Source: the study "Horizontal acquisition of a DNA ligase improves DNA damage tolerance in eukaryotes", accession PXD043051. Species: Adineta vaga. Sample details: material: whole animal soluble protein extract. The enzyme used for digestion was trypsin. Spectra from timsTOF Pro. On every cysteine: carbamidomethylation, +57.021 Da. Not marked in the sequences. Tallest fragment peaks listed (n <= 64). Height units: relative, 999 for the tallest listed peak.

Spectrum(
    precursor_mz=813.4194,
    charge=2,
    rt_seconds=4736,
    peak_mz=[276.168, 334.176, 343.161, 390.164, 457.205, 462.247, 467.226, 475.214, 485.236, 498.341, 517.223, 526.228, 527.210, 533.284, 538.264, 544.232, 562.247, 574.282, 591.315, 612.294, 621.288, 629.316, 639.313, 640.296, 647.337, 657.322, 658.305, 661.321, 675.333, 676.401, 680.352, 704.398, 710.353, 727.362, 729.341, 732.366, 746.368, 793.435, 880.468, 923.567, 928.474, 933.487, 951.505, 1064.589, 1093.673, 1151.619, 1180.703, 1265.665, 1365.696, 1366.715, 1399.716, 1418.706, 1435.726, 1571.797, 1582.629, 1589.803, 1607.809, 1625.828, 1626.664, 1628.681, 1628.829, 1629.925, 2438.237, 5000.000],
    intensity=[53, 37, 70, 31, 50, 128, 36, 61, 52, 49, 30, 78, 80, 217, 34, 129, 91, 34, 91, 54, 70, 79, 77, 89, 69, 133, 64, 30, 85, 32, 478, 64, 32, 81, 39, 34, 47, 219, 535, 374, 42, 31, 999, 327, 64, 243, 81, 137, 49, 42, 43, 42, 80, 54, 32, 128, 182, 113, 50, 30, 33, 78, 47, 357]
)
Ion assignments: [(276.168, "y2 +TR"), (462.247, "y3 +W"), (533.284, "y4 +A"), (680.352, "y5 +F"), (793.435, "y6 +I"), (880.468, "y7 +S"), (951.505, "y8 +A"), (1064.589, "y9 +I"), (1151.619, "y10 +S"), (1265.665, "y11 +N"), (1366.715, "y12 +T"), (475.214, "b5"), (562.247, "b6 +S"), (675.333, "b7 +I"), (746.368, "b8 +A"), (933.487, "y8-H2O"), (1435.726, "y13-H2O"), (343.161, "b4-H2O"), (457.205, "b5-H2O"), (544.232, "b6-H2O"), (657.322, "b7-H2O"), (658.305, "b7-NH3"), (729.341, "b8-NH3"), (928.474, "b10-H2O"), (647.337, "a7"), (1625.828, "prec"), (390.164, "internal STNS")]
Top hit: ATSTNSIASIFAWTR (firm)
PTMs: none | Elemental formula: C72H112N20O23 | Mass error: +2.0 ppm | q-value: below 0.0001 | Measured neutral mass: 1624.824 Da
Likely interfering peptide: VAYISGLPNTIPIIR/2 at m/z 813.98, with b3 334.176, y4 498.341, b6 591.315, b7 704.398, y8 923.567, y10 1093.673, y11 1180.703